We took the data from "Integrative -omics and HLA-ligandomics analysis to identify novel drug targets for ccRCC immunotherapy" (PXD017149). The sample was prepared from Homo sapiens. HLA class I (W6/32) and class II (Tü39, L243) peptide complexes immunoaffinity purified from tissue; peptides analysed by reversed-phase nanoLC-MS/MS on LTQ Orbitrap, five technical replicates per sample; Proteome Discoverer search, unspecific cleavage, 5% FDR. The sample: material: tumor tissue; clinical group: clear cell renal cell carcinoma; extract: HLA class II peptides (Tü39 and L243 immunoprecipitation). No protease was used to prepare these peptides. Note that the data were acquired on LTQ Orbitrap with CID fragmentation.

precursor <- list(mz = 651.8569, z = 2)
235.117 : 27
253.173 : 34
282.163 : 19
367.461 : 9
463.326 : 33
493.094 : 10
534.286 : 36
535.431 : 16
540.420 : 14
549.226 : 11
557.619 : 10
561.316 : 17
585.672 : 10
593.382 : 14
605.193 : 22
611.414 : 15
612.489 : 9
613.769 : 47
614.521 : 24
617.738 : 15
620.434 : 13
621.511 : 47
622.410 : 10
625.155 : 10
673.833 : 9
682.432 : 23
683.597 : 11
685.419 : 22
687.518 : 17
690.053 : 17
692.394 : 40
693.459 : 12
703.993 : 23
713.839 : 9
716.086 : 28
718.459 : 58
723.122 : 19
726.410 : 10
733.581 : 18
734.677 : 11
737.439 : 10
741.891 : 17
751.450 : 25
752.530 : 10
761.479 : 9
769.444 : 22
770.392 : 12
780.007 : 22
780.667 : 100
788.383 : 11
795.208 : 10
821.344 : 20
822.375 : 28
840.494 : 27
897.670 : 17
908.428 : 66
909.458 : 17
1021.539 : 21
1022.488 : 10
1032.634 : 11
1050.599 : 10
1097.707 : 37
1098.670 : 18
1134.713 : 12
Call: PAILSEASAPIPH (confidence 90%)
Elemental formula: C59H95N15O18
Monoisotopic mass: 1301.6980 Da
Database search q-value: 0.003
From protein: Syntenin-1 (SDCBP, O00560)
Location: 29-41
Protein's organism: Homo sapiens
Precursor neutral mass: 1301.699 Da
Residues whose order the peaks leave open: P1-I3, S5-E6, A7-S8, A9-I11, P12-H13
Ion assignments:
235.117 : 27 y2-H2O
253.173 : 34 none
282.163 : 19 none
367.461 : 9 none
463.326 : 33 none
493.094 : 10 none
534.286 : 36 y5
535.431 : 16 none
540.420 : 14 none
549.226 : 11 none
557.619 : 10 none
561.316 : 17 none
585.672 : 10 none
593.382 : 14 none
605.193 : 22 none
611.414 : 15 none
612.489 : 9 none
613.769 : 47 none
614.521 : 24 none
617.738 : 15 none
620.434 : 13 none
621.511 : 47 none
622.410 : 10 none
625.155 : 10 none
673.833 : 9 none
682.432 : 23 none
683.597 : 11 none
685.419 : 22 none
687.518 : 17 none
690.053 : 17 none
692.394 : 40 y7
693.459 : 12 none
703.993 : 23 none
713.839 : 9 none
716.086 : 28 none
718.459 : 58 none
723.122 : 19 none
726.410 : 10 none
733.581 : 18 none
734.677 : 11 none
737.439 : 10 none
741.891 : 17 none
751.450 : 25 none
752.530 : 10 none
761.479 : 9 none
769.444 : 22 b8
770.392 : 12 none
780.007 : 22 none
780.667 : 100 none
788.383 : 11 none
795.208 : 10 none
821.344 : 20 none
822.375 : 28 none
840.494 : 27 none
897.670 : 17 none
908.428 : 66 y9
909.458 : 17 none
1021.539 : 21 y10
1022.488 : 10 none
1032.634 : 11 none
1050.599 : 10 b11
1097.707 : 37 none
1098.670 : 18 none
1134.713 : 12 none